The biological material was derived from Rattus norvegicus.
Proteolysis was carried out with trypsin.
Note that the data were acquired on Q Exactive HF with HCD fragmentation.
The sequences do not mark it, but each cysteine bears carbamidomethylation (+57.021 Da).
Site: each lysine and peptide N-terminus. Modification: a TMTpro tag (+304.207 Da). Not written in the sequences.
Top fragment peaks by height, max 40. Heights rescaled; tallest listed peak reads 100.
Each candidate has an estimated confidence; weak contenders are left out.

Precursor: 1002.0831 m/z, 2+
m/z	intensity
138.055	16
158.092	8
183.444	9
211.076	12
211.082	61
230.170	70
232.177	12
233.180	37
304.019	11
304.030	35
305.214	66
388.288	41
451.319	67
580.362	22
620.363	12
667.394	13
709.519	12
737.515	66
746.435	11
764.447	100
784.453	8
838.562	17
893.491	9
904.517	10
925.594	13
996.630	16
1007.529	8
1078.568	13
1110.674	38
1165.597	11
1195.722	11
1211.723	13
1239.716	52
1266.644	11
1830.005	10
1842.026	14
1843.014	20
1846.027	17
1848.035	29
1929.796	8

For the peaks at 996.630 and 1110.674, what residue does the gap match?
The gap comes to 114.044. The residue that fits is asparagine (N), residue mass 114.043.

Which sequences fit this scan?
1) KTSANEPSEK	99%

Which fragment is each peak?
305.214 = intact tag; 451.319 = y1; 580.362 = y2; 620.363 = b6^2; 667.394 = y3; 709.519 = a1; 737.515 = b1; 746.435 = y4-H2O; 764.447 = y4; 838.562 = b2; 893.491 = y5; 925.594 = b3; 996.630 = b4; 1007.529 = y6; 1078.568 = y7; 1110.674 = b5; 1165.597 = y8; 1211.723 = a6; 1239.716 = b6; 1266.644 = y9